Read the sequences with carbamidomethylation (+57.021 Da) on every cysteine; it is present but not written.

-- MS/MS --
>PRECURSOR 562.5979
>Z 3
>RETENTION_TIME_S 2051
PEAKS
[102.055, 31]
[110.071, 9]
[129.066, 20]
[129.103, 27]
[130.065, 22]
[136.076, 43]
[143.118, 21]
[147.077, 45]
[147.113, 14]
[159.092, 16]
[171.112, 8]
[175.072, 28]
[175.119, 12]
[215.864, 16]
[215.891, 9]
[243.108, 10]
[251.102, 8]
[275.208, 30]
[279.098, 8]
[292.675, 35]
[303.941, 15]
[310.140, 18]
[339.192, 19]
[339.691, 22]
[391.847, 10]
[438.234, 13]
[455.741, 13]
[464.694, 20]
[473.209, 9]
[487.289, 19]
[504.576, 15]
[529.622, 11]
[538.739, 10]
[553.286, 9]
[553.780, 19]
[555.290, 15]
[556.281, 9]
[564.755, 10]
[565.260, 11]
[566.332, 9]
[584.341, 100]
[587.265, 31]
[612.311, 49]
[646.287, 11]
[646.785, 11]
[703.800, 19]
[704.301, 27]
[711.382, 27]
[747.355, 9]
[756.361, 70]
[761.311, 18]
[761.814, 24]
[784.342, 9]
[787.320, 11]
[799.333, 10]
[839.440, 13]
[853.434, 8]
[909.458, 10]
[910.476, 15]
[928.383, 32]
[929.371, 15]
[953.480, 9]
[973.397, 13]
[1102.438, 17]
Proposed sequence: SSPERN[Deamidated]DWEPPDKK, 95%
Matched intensity: 44%; Bonds covered: 8 of 13; Protein match: Sorbin and SH3 domain containing 1 (Sorbs1, A0A286YCI8); Protein positions: 298-311
Peaks accounted for: 102.06 [immonium E], 129.10 [y1-H2O], 147.08 [a2], 147.11 [y1], 159.09 [immonium W], 175.07 [b2], 275.21 [y2], 292.68 [y5^2+], 310.14 [internal PPD], 438.23 [internal PPDK], 487.29 [y4], 504.58 [y12^3+], 565.26 [y9^2+], 566.33 [y5-H2O], 584.34 [y5], 747.36 [y12-H2O^2+], 756.36 [y12^2+], 787.32 [b7], 799.33 [internal PERN[Deamidated]DW], 973.40 [b8], 1102.44 [b9]

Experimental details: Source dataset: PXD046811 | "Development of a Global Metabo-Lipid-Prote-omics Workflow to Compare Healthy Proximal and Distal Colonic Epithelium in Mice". Organism: Mus musculus. Sample conditions: genotype: wild type; health: healthy. Proteolysis was carried out with trypsin. Data were collected with HCD fragmentation on Q Exactive HF-X.